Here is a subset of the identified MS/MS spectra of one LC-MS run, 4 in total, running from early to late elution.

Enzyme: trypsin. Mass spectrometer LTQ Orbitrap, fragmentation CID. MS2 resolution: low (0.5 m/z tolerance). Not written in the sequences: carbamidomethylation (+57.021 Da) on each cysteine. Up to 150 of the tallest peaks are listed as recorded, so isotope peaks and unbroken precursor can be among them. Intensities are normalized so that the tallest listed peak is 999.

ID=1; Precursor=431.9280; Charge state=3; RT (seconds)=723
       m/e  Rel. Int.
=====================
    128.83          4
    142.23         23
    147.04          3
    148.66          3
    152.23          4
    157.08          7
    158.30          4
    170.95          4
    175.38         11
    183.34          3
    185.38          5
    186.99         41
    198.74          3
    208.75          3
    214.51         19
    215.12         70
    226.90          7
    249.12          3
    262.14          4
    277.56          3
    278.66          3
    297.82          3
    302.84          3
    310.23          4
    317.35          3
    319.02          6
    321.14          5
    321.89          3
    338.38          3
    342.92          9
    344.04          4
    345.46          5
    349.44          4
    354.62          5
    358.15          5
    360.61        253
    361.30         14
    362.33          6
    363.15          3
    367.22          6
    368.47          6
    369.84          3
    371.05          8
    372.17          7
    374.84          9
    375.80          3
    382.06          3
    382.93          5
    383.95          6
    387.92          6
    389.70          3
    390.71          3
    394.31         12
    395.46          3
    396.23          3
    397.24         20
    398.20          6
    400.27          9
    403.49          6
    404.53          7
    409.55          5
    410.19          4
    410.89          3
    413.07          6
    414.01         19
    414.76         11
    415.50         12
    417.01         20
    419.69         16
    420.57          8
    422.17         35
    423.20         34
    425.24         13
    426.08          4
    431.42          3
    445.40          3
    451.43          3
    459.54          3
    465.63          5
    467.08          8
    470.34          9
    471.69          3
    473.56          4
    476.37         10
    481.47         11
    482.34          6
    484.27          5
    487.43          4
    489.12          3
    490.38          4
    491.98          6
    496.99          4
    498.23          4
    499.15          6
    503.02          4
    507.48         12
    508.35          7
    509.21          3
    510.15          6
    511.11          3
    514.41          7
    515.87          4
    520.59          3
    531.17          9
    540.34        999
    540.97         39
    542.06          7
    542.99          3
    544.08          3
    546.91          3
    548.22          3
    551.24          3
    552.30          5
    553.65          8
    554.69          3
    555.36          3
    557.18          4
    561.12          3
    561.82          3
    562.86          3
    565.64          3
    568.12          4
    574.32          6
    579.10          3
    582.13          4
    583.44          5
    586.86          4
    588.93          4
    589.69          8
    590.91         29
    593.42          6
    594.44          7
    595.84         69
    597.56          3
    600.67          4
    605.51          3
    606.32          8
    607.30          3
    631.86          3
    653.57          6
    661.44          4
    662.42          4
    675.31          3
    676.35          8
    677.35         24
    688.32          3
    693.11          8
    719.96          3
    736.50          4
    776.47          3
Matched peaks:
y9²⁺	540.34
y9³⁺	360.61
y10²⁺	590.91
b2	215.12
a2	186.99
Suggested sequence: LTGVQHIELKR, 90%
Mods: none | Mass error: +4.4 ppm | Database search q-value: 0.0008

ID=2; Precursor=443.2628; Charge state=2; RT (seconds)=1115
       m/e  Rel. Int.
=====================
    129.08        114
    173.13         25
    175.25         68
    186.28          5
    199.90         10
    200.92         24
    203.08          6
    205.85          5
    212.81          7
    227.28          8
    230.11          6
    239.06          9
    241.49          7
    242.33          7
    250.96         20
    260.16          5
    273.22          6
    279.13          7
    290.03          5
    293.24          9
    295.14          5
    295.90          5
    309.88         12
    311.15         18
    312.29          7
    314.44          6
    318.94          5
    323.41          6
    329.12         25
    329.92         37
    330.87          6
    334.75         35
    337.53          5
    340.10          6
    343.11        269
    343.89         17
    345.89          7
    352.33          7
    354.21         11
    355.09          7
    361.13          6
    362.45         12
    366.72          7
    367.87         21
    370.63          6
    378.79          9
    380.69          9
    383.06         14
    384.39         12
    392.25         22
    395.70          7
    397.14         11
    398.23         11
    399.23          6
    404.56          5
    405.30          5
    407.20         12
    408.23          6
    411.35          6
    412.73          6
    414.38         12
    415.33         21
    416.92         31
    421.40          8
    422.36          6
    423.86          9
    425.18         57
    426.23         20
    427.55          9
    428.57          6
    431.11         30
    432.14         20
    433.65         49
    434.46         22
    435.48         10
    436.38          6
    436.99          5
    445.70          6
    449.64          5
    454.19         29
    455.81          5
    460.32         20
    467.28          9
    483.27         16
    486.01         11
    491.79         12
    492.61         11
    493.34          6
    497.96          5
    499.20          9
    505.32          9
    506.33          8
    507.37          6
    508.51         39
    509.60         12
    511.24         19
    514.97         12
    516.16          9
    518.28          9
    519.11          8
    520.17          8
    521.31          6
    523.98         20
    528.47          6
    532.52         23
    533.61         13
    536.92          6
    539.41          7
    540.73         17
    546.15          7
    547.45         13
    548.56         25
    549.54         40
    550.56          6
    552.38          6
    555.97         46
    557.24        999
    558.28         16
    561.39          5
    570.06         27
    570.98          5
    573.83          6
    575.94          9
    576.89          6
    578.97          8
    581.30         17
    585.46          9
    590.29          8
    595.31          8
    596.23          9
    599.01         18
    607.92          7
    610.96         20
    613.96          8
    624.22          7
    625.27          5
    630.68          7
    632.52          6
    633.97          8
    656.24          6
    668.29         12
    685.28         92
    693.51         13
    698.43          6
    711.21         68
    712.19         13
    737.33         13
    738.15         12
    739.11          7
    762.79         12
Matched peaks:
y5	557.24
y6	685.28
y6²⁺	343.11
b2	200.92
b3	329.12
y1-H2O	129.08
a2	173.13
y5 iso1	558.28
Suggested sequence: AEKPANKK, 95%
Mods: none | Mass error: +3.5 ppm | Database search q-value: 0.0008

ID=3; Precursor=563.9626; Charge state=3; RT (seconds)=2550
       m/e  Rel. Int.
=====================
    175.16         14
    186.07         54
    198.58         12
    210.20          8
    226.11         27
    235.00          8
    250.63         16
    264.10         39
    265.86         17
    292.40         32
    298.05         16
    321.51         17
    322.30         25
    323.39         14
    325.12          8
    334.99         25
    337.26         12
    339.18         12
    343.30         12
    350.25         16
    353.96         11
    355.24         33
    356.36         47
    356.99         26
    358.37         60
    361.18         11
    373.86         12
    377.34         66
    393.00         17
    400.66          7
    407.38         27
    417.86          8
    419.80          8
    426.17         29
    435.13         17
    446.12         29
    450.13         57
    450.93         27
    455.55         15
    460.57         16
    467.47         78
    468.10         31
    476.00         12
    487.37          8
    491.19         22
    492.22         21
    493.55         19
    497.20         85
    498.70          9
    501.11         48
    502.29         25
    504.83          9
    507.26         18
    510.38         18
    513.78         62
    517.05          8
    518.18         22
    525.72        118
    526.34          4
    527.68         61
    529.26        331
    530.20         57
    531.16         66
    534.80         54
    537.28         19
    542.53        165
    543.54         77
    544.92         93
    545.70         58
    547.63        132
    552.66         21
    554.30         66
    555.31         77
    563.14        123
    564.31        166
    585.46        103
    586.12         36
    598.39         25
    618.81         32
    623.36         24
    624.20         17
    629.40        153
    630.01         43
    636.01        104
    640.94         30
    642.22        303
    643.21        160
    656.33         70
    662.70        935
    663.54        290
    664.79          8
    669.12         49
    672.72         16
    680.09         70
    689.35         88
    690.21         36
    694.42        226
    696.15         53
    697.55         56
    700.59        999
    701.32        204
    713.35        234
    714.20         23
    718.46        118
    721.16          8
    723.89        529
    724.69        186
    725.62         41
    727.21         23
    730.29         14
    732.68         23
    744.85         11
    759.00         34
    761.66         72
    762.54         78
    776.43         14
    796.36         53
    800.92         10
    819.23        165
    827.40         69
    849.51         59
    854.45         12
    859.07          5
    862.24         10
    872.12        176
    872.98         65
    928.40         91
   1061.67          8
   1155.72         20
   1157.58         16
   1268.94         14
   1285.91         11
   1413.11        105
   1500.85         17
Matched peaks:
y13²⁺	723.89
y14³⁺	525.72
b7	796.36
b2-H2O	226.11
b10²⁺ or y10²⁺	547.63
Suggested sequence: DQSHQLSANLQLAHK, 90%
Mods: none | Mass error: +3.9 ppm | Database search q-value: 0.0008

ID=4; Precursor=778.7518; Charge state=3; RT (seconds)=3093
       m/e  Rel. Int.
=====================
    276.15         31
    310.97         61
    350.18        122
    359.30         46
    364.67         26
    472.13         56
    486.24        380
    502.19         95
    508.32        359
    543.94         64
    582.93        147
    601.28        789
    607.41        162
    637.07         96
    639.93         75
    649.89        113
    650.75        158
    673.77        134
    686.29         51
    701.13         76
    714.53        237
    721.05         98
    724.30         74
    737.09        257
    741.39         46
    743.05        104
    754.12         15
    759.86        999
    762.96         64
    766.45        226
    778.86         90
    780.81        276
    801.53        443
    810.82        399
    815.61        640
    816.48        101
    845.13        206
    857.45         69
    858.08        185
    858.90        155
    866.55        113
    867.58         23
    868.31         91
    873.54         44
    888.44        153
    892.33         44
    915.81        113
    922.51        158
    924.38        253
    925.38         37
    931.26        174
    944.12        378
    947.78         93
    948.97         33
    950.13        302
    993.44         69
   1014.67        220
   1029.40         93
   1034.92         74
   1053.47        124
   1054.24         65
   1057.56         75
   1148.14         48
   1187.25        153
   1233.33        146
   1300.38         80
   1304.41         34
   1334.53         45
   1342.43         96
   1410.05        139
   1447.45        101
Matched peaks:
y2	276.15
y4	486.24
y5	601.28
y6	714.53
b5	472.13
b7	686.29
b9	944.12
b12²⁺	650.75
b13²⁺	724.30
b15²⁺	810.82
b17²⁺	924.38
b19²⁺	1029.40
y16-H2O²⁺	922.51
b15-H2O²⁺	801.53
b16-H2O²⁺	858.08
y13²⁺ or b14²⁺	759.86
Suggested sequence: LTDAATLEEDKLFATLDPLTR via the M+1 peak, 90%; alternatively CLRESQLYRQIAVVIDSQR, 5%
The evidence is split between these peptides.
Mods: none